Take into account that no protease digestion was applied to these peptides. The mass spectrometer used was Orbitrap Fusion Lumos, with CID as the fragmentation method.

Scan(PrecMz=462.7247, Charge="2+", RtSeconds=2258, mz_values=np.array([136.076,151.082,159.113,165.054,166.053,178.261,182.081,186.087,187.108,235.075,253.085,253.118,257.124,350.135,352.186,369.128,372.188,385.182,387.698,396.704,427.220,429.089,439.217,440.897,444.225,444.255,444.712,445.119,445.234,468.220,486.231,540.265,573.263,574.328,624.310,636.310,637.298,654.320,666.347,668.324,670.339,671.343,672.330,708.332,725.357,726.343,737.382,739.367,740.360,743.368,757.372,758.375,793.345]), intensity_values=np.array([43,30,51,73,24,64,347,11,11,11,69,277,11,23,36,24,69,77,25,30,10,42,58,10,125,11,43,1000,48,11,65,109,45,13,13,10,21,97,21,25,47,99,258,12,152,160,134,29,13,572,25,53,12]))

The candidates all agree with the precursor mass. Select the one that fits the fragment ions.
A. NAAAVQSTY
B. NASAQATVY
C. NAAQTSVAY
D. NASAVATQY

Answer: C, NAAQTSVAY. For the b and y ions, the match counts are 6 for A, 4 for B, 14 for C and 4 for D.

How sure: 99%
Annotation: Y immonium 136.076, int SV-CO 159.113, y1 182.081, b2 186.087, int SV 187.108, y2 253.118, b3 257.124, y3 352.186, int AAQT 372.188, b4 385.182, y4 439.217, b5-H2O 468.220, b5 486.231, y5 540.265, b6 573.263, b7-H2O 654.320, y6 668.324, b7 672.330, b8-H2O 725.357, b8-NH3 726.343, y7 739.367, b8 743.368